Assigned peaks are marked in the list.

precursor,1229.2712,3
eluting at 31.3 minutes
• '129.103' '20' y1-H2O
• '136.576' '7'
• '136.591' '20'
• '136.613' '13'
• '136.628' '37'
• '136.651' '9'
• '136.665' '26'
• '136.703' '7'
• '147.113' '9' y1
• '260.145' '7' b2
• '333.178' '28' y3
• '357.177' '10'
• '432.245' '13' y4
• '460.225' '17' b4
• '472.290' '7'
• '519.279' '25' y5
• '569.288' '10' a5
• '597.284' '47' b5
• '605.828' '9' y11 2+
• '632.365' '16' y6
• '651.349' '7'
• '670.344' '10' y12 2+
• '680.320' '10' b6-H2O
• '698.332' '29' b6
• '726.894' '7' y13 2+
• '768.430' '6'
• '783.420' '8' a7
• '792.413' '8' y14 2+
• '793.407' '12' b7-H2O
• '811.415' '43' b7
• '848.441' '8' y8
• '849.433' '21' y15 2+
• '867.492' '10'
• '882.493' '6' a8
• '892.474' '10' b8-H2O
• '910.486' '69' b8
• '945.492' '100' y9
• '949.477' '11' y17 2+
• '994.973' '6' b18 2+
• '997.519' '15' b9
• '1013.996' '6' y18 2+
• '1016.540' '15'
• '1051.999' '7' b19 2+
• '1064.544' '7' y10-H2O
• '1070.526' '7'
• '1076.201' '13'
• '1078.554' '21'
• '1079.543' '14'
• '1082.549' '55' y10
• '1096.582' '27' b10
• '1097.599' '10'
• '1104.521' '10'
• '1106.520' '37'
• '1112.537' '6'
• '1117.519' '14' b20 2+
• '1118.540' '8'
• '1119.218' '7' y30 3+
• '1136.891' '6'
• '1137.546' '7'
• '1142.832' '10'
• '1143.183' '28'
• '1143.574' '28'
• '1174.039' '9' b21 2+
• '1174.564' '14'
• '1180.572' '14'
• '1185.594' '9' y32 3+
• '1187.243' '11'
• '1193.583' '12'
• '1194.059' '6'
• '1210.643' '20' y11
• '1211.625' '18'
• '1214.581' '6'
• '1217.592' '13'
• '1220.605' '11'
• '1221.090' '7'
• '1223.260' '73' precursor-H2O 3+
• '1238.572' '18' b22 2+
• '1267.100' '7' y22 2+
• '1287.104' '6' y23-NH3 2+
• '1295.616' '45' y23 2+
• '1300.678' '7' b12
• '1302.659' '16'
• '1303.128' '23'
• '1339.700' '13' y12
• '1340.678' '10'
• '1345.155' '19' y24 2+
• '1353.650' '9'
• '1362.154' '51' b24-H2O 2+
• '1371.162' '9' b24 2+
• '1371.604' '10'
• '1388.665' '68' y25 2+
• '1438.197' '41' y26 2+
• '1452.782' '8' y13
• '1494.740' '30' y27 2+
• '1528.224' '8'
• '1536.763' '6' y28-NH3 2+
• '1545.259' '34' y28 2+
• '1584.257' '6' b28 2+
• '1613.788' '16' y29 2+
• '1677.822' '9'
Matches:
#1 MKAEHTLVSVGFTEEEAENMLEKHPSELSVGEK (confidence 0.99)
Molecular formula: C158H253N41O56S2
Explained intensity: 67%
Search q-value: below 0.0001
Protein: Methyl coenzyme M reductase, component A2 (atwA, Q6LZK7)
Location: 402-434
Species: Methanococcus maripaludis

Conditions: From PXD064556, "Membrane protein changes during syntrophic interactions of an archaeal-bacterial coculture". Organisms in this study: Nitratidesulfovibrio vulgaris str. Hildenborough and Methanococcus maripaludis S2. Conditions of this sample: material: whole cells; medium: CCMA medium, anaerobic, 37 °C; time: stationary phase. The proteins were cleaved with trypsin. Run on Orbitrap Exploris 480, fragmented with HCD.